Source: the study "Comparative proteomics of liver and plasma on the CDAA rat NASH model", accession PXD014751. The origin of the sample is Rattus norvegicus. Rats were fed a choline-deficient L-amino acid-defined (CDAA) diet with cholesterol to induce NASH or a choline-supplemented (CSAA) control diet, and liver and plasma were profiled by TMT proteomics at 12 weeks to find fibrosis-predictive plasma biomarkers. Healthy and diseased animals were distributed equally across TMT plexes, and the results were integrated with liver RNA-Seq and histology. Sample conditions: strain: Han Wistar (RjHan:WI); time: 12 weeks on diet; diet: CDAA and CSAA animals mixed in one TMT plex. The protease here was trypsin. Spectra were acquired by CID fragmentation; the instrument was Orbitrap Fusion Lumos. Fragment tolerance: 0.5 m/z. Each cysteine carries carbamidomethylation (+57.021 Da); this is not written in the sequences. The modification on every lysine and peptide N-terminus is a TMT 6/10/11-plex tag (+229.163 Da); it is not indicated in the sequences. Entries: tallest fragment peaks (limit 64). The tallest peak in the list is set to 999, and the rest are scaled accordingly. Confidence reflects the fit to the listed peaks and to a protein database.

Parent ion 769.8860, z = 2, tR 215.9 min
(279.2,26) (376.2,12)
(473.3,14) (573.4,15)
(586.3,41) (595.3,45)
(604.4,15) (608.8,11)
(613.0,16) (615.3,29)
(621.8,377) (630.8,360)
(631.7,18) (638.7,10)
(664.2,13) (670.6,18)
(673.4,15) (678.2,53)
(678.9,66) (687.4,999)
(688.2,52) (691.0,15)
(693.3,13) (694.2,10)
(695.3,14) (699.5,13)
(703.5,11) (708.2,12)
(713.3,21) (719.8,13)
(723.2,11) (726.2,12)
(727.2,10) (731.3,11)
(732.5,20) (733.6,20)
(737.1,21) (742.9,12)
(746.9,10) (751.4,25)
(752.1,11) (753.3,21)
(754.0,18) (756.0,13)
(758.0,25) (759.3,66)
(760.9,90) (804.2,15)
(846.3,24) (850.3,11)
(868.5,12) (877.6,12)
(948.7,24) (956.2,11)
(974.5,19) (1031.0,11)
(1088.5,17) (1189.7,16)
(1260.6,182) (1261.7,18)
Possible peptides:
* EVDWSQNTAIF (90%)
Mods: only the fixed ones
Formula: C67[13C]4H104N15[15N]O22
Calculated monoisotopic mass: 1537.7616 Da
Error: -2.7 ppm
Matched intensity: 13%
Cleavages seen: 3 of 10
From protein: Glucosamine 6-phosphate N-acetyltransferase (Gnpnat1, A0A8I6AKF3)
Location: 16-26
Termini: one end was not made by the enzyme
Order taken from the database: E1-W4, Q6-A9, I10-F11
Ion assignments:
y2: 279.2
b4: 759.3
b5: 846.3
b9: 1260.6
parent-H2O++: 760.9
b9 M+1: 1261.7